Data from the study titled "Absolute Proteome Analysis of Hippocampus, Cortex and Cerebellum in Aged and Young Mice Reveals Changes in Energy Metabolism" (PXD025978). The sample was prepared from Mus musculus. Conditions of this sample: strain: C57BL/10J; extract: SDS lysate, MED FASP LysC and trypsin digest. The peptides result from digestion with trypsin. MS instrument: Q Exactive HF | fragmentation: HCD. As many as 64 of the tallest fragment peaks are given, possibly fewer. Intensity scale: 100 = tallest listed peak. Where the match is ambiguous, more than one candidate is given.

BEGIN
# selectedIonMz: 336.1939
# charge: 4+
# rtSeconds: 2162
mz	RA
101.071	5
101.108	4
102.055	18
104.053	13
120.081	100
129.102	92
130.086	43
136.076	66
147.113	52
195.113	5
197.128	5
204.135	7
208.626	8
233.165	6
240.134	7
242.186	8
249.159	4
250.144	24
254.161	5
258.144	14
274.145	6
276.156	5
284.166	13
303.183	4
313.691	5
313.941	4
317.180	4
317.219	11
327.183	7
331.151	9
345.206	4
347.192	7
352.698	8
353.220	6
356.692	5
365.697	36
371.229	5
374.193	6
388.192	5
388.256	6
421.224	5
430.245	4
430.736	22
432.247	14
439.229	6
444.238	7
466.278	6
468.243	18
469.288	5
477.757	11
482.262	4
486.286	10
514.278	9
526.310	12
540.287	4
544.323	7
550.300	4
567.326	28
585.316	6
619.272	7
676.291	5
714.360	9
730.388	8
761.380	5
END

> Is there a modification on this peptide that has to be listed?
No, nothing to report.

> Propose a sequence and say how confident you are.
KLEQLYTRYK (prob. 99%)

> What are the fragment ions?
147.113: y1 | 466.278: y3 | 567.326: y4 | 284.166: y4²⁺ | 730.388: y5 | 365.697: y5²⁺ | 242.186: b2 | 371.229: b3 | 129.102: y1-H2O | 130.086: y1-NH3 | 550.300: y4-NH3 | 356.692: y5-H2O²⁺ | 477.757: y7-NH3²⁺ | 353.220: b3-H2O | 482.262: b4-NH3 | 101.108: a1 | 101.071: imm. Q | 102.055: imm. E | 136.076: imm. Y

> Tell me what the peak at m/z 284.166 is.
m/z 284.166 = y4²⁺; the last 4 residues (TRYK), charge 2+.